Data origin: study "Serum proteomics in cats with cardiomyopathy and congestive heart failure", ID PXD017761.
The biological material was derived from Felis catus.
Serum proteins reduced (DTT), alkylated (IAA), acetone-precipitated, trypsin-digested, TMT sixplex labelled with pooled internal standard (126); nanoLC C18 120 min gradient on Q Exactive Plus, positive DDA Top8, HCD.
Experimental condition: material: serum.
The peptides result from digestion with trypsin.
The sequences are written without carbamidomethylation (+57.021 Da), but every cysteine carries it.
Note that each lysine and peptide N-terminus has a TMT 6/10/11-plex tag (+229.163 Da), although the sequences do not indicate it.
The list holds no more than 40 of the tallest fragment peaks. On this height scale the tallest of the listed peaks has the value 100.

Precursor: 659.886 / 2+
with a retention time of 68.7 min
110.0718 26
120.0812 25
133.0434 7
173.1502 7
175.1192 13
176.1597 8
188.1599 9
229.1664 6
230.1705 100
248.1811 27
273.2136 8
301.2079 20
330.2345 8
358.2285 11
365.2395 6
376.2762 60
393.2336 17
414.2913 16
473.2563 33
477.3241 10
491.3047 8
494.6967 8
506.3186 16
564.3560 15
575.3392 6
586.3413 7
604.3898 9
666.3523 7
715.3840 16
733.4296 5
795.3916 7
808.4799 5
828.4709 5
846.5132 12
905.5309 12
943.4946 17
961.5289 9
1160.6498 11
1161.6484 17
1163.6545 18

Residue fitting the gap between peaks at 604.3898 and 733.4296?
The distance between the peaks is 129.0398, which fits the residue mass of glutamate (E), 129.0426.

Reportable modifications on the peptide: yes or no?
Modifications to report: none.

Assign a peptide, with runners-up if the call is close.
{"QDLEIDK": "99%"}

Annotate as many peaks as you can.
376.2762,y1
491.3047,y2
604.3898,y3
733.4296,y4
846.5132,y5
358.2285,b1
473.2563,b2
586.3413,b3
715.3840,b4
828.4709,b5
943.4946,b6
330.2345,a1
230.1705,tag ion

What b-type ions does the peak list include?
b1, b2, b3, b4, b5 and b6.

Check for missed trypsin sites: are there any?
There are none.